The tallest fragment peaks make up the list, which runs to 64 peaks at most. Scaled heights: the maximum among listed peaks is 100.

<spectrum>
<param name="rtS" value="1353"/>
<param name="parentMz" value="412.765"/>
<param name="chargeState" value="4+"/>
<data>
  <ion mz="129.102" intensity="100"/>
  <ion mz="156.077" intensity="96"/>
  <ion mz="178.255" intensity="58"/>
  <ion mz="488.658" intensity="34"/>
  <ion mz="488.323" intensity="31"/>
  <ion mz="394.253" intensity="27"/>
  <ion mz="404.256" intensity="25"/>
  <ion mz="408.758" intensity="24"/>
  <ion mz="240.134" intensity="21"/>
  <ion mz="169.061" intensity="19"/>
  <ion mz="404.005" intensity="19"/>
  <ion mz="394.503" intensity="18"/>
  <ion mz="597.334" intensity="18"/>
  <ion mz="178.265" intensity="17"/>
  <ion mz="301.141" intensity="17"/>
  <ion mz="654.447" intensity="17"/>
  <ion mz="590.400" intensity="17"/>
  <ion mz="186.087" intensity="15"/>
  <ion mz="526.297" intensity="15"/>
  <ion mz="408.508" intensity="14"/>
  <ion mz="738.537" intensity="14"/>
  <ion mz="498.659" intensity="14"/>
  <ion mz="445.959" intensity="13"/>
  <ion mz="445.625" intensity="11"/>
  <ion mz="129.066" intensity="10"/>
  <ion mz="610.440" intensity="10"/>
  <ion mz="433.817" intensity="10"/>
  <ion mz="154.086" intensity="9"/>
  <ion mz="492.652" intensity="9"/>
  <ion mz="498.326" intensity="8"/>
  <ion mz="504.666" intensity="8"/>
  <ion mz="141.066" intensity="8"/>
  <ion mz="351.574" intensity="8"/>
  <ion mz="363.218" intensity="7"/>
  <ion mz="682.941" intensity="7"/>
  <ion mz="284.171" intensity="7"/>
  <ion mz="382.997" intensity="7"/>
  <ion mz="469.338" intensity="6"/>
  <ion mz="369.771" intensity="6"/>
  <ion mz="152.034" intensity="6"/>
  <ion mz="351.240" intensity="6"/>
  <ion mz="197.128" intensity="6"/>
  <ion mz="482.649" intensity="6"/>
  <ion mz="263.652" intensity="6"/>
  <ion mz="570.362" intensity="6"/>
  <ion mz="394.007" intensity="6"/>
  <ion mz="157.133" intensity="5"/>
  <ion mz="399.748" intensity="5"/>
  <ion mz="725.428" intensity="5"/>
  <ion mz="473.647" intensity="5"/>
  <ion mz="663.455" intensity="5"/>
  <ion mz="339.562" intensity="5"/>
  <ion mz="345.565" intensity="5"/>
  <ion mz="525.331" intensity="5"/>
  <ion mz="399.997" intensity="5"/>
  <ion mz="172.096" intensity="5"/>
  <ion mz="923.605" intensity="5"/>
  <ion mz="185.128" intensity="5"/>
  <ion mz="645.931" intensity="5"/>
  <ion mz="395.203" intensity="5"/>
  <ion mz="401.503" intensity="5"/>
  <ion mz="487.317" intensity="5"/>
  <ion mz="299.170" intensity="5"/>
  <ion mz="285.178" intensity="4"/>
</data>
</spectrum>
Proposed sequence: GQKVRLLKKALEKH (0.99)
Chemical formula: C74H134N24O18
Calculated mass: 1647.0308 Da
Share of listed intensity explained: 42%
Bonds covered: 8 of 13
Species: Homo sapiens
Measured neutral mass: 1647.031 Da
Stretches of unproven order: G1-Q2, V4-R5, L6-K8, L11-E12
Explained peaks: 156.077 (y1), 169.061 (b2-17), 186.087 (b2), 263.652 (y4^2+), 284.171 (y2), 285.178 (b5^2+), 299.170 (y5^2+), 351.240 (b9^3+), 351.574 (b9^3+ 13C), 363.218 (y6^2+), 395.203 (y3-18), 408.508 (precursor-17^4+), 408.758 (precursor-17^4+ 13C), 445.625 (y11^3+), 445.959 (y11^3+ 13C), 488.323 (y12^3+), 488.658 (y12^3+ 13C), 498.326 (b13^3+), 498.659 (b13^3+ 13C), 526.297 (y4), 597.334 (y5), 682.941 (b12^2+), 725.428 (y6), 923.605 (b8)

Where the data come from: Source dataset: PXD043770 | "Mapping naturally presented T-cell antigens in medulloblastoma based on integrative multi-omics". In terms of species, the sample is from Homo sapiens. Recorded for this sample: material: brain tumor tissue; clinical group: medulloblastoma; extract: HLA class II immunoprecipitation (Tü39 and L243). There was no protease digestion in this experiment. Acquisition details: instrument Orbitrap Fusion Lumos, fragmentation HCD.